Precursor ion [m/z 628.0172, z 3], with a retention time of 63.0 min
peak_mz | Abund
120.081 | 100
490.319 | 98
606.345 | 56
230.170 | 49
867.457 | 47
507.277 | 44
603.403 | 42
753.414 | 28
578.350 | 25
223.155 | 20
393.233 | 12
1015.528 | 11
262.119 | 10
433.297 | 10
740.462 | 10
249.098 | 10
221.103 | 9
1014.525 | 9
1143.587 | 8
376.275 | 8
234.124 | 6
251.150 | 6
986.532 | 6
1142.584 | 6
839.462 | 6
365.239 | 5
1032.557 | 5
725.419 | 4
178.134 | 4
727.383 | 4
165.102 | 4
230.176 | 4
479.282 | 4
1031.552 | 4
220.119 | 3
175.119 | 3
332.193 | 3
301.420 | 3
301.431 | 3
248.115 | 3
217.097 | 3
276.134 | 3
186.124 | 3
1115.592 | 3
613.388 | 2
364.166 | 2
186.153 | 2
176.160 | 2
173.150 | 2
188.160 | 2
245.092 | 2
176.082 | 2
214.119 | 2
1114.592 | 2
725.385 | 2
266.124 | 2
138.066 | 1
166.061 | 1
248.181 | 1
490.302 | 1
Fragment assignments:
* 120.081 = immonium F
* 186.124 = int NV-CO
* 214.119 = int NV
* 223.155 = int HI-CO
* 230.170 = whole tag
* 234.124 = int FN-CO
* 251.150 = int HI
* 262.119 = int FN
* 266.124 = int QH
* 276.134 = int FQ
* 365.239 = a1
* 376.275 = y1
* 393.233 = b1
* 433.297 = y2
* 479.282 = a2
* 490.319 = y3
* 507.277 = b2
* 578.350 = a3
* 603.403 = y4
* 606.345 = b3
* 725.385 = b10^2
* 725.419 = a4
* 740.462 = y5
* 753.414 = b4
* 839.462 = a5
* 867.457 = b5
* 986.532 = a6
* 1014.525 = b6
* 1015.528 = b6 13C
* 1114.592 = a7
* 1115.592 = a7 13C
* 1142.584 = b7
* 1143.587 = b7 13C
Best match: [+229.1629]-YNVFNFQHIGGK[+229.1629], 99%
Mods: a TMT 6/10/11-plex tag on the N-terminus and a TMT 6/10/11-plex tag on K12
Monoisotopic mass: 1881.0303 Da
Precursor error: -0.3 ppm
Organism: Mus musculus
Order taken from the database: none

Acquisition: Source organism: Mus musculus. Sample conditions: run type: fraction series; material: hippocampus; time: 12 months of age; extract: RIPA-insoluble fraction (8 M urea, 2% SDS); tmt mix: wild type and N40K transgenic; fraction: 36. The proteins underwent trypsin digestion. Fragment spectra were generated by HCD and measured on Q Exactive HF.